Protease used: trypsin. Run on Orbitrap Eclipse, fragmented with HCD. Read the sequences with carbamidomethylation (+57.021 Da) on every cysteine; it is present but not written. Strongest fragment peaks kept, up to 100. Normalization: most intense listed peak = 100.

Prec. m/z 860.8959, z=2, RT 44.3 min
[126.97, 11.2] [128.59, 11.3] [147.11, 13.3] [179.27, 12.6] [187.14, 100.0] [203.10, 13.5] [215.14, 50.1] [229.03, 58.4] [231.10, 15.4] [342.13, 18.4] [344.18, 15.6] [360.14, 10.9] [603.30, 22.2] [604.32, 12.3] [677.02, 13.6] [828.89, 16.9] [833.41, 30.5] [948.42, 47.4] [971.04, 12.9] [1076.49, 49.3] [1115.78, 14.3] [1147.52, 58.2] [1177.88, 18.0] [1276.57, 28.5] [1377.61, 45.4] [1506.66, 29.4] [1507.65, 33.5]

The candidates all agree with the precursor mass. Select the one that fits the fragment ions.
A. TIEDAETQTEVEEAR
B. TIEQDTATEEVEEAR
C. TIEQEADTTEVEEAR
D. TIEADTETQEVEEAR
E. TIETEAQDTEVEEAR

E (TIETEAQDTEVEEAR).

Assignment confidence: 99%
Assigned peaks: a2 (187.14), y10 (1147.52), b2 (215.14), y9 (1076.49), y8 (948.42), y12 (1377.61), y13 isotope (1507.65), y7 (833.41), y13 (1506.66), y11 (1276.57), y5 (603.30), int. ETE-H2O (342.13), b3 (344.18), int. ET (231.10), int. ET-CO (203.10), int. ETE (360.14)